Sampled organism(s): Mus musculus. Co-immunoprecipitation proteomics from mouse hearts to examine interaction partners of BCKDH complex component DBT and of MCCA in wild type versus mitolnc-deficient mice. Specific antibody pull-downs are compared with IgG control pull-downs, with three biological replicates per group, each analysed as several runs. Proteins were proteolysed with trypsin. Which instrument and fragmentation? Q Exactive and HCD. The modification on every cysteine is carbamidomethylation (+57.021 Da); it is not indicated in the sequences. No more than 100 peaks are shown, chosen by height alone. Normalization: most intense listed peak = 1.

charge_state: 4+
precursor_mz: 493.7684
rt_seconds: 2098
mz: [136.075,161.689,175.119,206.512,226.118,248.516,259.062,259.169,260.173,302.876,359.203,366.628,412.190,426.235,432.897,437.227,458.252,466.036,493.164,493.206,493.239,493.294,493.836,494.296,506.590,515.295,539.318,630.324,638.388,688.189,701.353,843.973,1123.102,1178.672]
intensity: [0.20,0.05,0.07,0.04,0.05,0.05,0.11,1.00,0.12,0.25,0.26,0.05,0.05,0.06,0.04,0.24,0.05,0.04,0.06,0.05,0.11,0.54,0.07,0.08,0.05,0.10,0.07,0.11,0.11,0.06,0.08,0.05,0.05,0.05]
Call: SPQLLVYAATNLADGVPSR, 90%
PTMs: none
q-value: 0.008
Observed mass: 1971.044 Da
Stretches of unproven order: S1-L4, Y7-L12, G15-V16, P17-S18
Identified fragments:
Y immonium 136.075
y(1) 175.119
y(3) 359.203
b(4) 426.235
y(5) 515.295
b(5) 539.318
y(6) 630.324
b(6) 638.388
y(7) 701.353